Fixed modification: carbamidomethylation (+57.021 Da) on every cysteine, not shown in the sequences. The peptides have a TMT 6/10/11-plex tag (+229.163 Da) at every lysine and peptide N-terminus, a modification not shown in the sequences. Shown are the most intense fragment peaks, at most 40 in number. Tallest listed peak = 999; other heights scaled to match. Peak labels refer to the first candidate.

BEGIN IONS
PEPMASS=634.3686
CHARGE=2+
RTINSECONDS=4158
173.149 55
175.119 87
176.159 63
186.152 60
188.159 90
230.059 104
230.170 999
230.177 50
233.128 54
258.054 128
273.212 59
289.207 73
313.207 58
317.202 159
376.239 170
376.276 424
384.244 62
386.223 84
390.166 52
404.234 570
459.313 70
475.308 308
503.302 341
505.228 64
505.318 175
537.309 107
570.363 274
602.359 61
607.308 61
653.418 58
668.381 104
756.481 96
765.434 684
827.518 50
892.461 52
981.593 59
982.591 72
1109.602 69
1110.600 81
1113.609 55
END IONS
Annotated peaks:
376.276	y1 +K
505.318	y2 +E
668.381	y3 +Y
765.434	y4 +P
317.202	b1 +S
404.234	b2 +S
503.302	b3 +V
892.461	b6 +PYE
386.223	b2-18
289.207	a1
376.239	a2
475.308	a3
390.166	internal PYE
230.170	whole tag
Candidate: SSVPYEK
Match probability: 99%
Calculated mass: 1266.7225 Da
Error: +0.1 ppm
Matched intensity: 67%
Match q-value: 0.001
Precursor neutral mass: 1266.723 Da
Termini: one end was not made by the enzyme
Residues whose order the peaks leave open: none

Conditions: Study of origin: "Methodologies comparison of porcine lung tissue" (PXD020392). Source organism: Sus scrofa domesticus. Sample conditions: material: lung tissue; tmt mix: control and hydrogen sulfide inhalation lung samples; fraction: fraction 4. The enzyme used for digestion was trypsin. Peptides were fragmented with HCD and the spectra were recorded on Orbitrap Fusion Lumos.